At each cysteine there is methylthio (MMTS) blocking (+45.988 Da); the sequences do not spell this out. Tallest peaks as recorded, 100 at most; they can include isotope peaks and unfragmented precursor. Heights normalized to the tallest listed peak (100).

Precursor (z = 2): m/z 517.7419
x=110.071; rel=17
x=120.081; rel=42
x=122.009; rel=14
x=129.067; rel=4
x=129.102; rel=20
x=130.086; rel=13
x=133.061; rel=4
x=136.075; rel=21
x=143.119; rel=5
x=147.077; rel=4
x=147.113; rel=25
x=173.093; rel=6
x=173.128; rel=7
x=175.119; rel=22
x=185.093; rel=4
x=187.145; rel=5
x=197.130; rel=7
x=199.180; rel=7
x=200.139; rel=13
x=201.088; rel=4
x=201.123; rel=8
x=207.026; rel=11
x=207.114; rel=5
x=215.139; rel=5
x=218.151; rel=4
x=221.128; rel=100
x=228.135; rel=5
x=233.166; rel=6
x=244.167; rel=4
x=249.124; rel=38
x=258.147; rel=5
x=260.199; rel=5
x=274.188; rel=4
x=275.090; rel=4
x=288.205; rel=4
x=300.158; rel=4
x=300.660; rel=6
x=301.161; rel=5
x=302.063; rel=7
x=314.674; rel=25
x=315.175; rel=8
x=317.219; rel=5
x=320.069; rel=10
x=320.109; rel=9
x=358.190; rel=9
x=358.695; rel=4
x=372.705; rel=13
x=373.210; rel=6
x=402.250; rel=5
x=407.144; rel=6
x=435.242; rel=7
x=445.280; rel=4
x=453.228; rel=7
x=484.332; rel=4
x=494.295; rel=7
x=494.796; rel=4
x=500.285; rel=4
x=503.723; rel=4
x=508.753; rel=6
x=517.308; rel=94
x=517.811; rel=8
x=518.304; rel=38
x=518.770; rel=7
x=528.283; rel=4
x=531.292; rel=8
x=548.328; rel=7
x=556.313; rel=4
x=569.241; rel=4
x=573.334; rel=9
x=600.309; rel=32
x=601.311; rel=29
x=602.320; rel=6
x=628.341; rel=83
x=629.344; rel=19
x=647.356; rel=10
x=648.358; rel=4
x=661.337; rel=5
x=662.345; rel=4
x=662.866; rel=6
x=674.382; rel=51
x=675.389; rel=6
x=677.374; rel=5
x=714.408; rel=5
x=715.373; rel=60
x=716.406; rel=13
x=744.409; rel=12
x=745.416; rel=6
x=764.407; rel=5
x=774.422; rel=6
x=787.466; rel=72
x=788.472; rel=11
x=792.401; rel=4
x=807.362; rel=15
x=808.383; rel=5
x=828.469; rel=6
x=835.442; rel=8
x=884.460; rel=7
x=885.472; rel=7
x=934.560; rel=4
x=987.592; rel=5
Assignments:
175.119,y_1
274.188,y_2
402.250,y_3
531.292,y_4
628.341,y_5
314.674,y_5^2+
715.373,y_6
358.190,y_6^2+
828.469,y_7
885.472,y_8
207.026,b_2
320.109,b_3
407.144,b_4
122.009,a_1
258.147,int(GLS)
315.175,y_5^2+ iso1
358.695,y_6^2+ iso1
629.344,y_5 iso1
Proposed peptide: CGLSPEQVR, probability 0.99
Modified residues: only the fixed ones
Theoretical neutral mass: 1033.4685 Da
Error: +0.7 ppm
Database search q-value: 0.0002
Protein match: Aldehyde oxidase 1 (Aox1, Q9Z0U5)
Residues: 938-946
Stretches of unproven order: none

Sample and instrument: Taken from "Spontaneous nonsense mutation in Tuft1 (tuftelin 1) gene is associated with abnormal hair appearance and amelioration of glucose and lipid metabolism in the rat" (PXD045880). Organism(s): Rattus norvegicus. The sample: strain: BXH6 recombinant inbred; material: liver; genotype: Tuft1 nonsense mutant. Protease for the digest: trypsin. These are HCD spectra acquired on Orbitrap Exploris 480.